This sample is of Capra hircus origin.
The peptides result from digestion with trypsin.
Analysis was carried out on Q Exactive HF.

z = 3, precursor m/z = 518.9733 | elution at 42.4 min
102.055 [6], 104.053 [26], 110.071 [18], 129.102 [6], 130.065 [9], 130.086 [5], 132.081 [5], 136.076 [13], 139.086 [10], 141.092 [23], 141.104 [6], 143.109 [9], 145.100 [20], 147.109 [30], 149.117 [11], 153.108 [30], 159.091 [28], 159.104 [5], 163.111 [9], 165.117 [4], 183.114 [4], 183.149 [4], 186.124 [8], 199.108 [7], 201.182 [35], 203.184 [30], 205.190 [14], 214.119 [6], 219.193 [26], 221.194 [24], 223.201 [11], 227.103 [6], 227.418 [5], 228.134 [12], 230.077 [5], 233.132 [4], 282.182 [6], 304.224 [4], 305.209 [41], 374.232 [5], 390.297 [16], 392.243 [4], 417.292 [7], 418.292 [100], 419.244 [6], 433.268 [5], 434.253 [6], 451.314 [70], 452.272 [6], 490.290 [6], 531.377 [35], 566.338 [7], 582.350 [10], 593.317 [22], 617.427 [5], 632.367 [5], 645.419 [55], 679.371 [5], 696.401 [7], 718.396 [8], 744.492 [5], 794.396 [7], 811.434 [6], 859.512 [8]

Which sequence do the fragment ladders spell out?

In neutral form, the 3+ precursor at m/z 518.9733 has a mass of 1553.898 Da.

The y series goes from the C-terminus, and its starting value is water plus a proton (19.018):
y1 451.314: +432.296 = K(+304.21)
y2 582.350: +131.036 = M
y3 696.401: +114.051 = N
y4 811.434: +115.033 = D
Delta (MH+ - last y): 743.47 = a stretch that the mass alone does not identify

Reading the b ions from the N-terminus, with a proton (1.007) as the start:
b1 418.292: +417.285 = L/I with the terminal +304.21
b2 531.377: +113.085 = L/I
b3 645.419: +114.042 = N
b4 744.492: +99.073 = V
b5 859.512: +115.020 = D
Interval from the last b ion to the full peptide (MH+ less H2O): 677.38 = a stretch that the mass alone does not identify

Spectrum assigned to [+304.2054]-ILNVDNMK[+304.2054] (calc. 1553.906 Da). The masses do not tell L from I, so that choice is not read from the ladders.

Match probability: 99%
Peak assignments: [(104.05, "imm M"), (305.21, "tag ion"), (390.30, "a1"), (418.29, "b1"), (451.31, "y1"), (531.38, "b2"), (582.35, "y2"), (617.43, "a3"), (645.42, "b3"), (679.37, "y3-17"), (696.40, "y3"), (744.49, "b4"), (794.40, "y4-17"), (811.43, "y4"), (859.51, "b5")]